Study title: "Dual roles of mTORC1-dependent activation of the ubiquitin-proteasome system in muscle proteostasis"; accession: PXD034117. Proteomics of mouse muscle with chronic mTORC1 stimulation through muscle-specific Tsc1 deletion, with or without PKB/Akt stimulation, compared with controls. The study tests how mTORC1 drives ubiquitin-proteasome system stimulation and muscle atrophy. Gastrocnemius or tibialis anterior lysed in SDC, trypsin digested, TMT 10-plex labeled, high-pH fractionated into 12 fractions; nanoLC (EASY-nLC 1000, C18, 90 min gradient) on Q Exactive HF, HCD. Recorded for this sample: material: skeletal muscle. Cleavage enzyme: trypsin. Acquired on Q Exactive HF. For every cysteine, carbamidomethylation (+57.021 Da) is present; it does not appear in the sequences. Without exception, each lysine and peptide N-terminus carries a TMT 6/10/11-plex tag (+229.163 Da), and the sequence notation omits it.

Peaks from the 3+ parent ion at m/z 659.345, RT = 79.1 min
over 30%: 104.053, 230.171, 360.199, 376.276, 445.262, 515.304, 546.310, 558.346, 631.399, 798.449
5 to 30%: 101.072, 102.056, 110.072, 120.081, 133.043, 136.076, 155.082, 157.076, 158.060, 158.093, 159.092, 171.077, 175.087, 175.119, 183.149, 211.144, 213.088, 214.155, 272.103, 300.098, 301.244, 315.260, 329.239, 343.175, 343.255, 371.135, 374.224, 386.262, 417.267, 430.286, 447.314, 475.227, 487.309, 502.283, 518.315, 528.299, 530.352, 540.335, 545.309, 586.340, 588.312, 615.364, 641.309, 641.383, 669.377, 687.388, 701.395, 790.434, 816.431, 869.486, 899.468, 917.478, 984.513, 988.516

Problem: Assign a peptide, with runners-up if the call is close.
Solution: {"GSATLM(ox)WDAPLLDGGAR": 0.95}

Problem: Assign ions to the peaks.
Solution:
Imm-M	104.053
y1-NH3	158.093
Imm-W	159.092
y1	175.119
whole tag	230.171
y4-NH3	343.175
y4	360.199
b2	374.224
a3	417.267
b3	445.262
y5	475.227
a4	518.315
b4-H2O	528.299
b4	546.310
y6	588.312
b5-H2O	641.383
y7	701.395
y8	798.449
y9	869.486
y10	984.513
p++	988.516

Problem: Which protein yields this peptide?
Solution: Titin (Ttn, A2ASS6), residues 30252 to 30268.

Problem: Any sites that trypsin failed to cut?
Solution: No missed cleavages.